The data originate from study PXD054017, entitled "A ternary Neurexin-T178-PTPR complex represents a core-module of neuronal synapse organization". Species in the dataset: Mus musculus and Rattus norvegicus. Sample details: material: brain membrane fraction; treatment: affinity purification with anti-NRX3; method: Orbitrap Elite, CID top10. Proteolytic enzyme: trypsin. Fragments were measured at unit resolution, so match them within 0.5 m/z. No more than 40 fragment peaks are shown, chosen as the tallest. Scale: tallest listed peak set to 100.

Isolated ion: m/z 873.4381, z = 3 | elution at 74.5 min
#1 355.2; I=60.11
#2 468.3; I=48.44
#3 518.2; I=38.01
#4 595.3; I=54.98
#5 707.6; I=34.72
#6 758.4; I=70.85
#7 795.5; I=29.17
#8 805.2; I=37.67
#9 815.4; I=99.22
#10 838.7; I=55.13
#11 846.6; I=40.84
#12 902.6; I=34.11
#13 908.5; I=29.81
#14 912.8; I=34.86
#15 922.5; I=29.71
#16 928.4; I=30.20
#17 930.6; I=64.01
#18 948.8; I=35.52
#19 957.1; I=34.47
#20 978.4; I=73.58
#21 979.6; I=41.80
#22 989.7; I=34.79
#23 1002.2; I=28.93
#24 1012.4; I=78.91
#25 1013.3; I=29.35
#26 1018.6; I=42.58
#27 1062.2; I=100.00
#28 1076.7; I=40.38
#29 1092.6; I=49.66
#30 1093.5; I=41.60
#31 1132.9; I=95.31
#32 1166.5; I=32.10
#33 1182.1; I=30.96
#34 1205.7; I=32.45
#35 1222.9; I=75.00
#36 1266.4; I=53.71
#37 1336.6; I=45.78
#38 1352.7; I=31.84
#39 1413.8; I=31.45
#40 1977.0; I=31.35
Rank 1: AGLILPTELWTAM(ox)LNYGYVGC(triox)IR, 80%; else another sequence or form, 20%
Labelled peaks: {"355.2": "b4", "468.3": "b5", "595.3": "y5", "707.6": "b13^2+", "758.4": "y6", "795.5": "b8", "815.4": "y7", "902.6": "b16^2+", "908.5": "b9", "912.8": "y15^2+", "922.5": "b17-H2O^2+ or b17-NH3^2+", "978.4": "y8", "979.6": "y8 isotope", "1012.4": "b18^2+", "1062.2": "b19^2+", "1092.6": "y9", "1093.5": "y9 isotope", "1132.9": "y19^2+", "1166.5": "b21^2+", "1205.7": "y10", "1222.9": "b22^2+", "1352.7": "y11", "1413.8": "b13"}